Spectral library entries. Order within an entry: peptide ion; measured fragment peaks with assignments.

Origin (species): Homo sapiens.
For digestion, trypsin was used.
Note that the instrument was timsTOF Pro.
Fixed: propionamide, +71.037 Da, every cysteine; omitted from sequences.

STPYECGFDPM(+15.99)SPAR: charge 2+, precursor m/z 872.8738
261.126 = 34
268.131 = 44 <b3-H2O>
293.112 = 34 <int(YE)>
343.208 = 83 <y3>
390.167 = 290 <int(PYE)>
405.182 = 25
407.191 = 46
449.204 = 66 <b4>
471.189 = 30
536.215 = 48
542.216 = 25
560.235 = 56 <b5-H2O>
564.221 = 92
578.245 = 125 <b5>
586.303 = 31
610.335 = 89
619.277 = 40
621.233 = 37 <int(PYECG)>
626.322 = 48
674.324 = 444 <y6>
676.343 = 110
680.298 = 28
688.795 = 25
693.335 = 51
699.276 = 28
713.274 = 29
714.843 = 26
716.272 = 32
734.288 = 32 <b6-H2O>
735.271 = 43
750.381 = 25
752.290 = 54 <b6>
753.303 = 27
768.306 = 46
770.314 = 41 <y13-NH3++>
778.832 = 908 <y13++>
779.330 = 999 <y13++ iso1>
779.855 = 34
782.333 = 28
789.353 = 195 <y7>
810.312 = 29
827.301 = 26
842.316 = 26
847.657 = 29
854.865 = 37
862.079 = 26
863.439 = 38
863.865 = 103 <precursor-H2O++>
864.360 = 129 <precursor-NH3++>
865.900 = 28
866.085 = 44
883.325 = 139
937.425 = 29
956.381 = 43 <b8>
957.381 = 48 <b8 iso1>
993.441 = 148 <y9>
1036.391 = 27
1053.390 = 26 <b9-H2O>
1071.402 = 66 <b9>
1117.470 = 26
1167.480 = 190 <y10>
1168.462 = 31 <b10>
1296.526 = 70 <y11>
1460.563 = 25
Match probability: 99%

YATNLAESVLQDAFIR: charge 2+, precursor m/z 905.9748
235.109 = 64 <b2>
273.072 = 59
288.206 = 95 <y2>
318.149 = 80 <b3-H2O>
328.175 = 65
388.100 = 324
400.223 = 85
405.174 = 61
406.169 = 85
410.222 = 68
432.191 = 84 <b4-H2O>
435.273 = 197 <y3>
473.187 = 223
482.267 = 69
486.166 = 95
501.186 = 683
506.307 = 128 <y4>
518.257 = 179
535.292 = 336 <a5>
563.284 = 264 <b5>
572.221 = 863
572.271 = 65
606.329 = 82
616.308 = 77 <b6-H2O>
617.292 = 210 <b6-NH3>
621.333 = 107 <y5>
630.223 = 164
634.317 = 107 <b6>
643.257 = 999
644.277 = 58
727.247 = 94
744.270 = 129
745.262 = 136
746.254 = 93
746.336 = 88 <b7-NH3>
749.393 = 512 <y6>
756.346 = 368
763.365 = 126 <b7>
832.386 = 69 <b8-H2O>
841.401 = 58
855.406 = 127
859.288 = 144
860.278 = 207
861.293 = 196
862.477 = 619 <y7>
896.964 = 58 <precursor-H2O++>
897.465 = 246 <precursor-NH3++>
897.940 = 63
932.449 = 88 <b9-NH3>
949.459 = 77 <b9>
958.352 = 100
958.375 = 136
959.348 = 191
961.547 = 262 <y8>
1039.428 = 71
1048.580 = 482 <y9>
1057.426 = 95
1170.520 = 135
1177.620 = 509 <y10>
1179.640 = 113
1241.550 = 145
1248.657 = 816 <y11>
1312.599 = 67
1361.756 = 66 <y12>
Match probability: 99%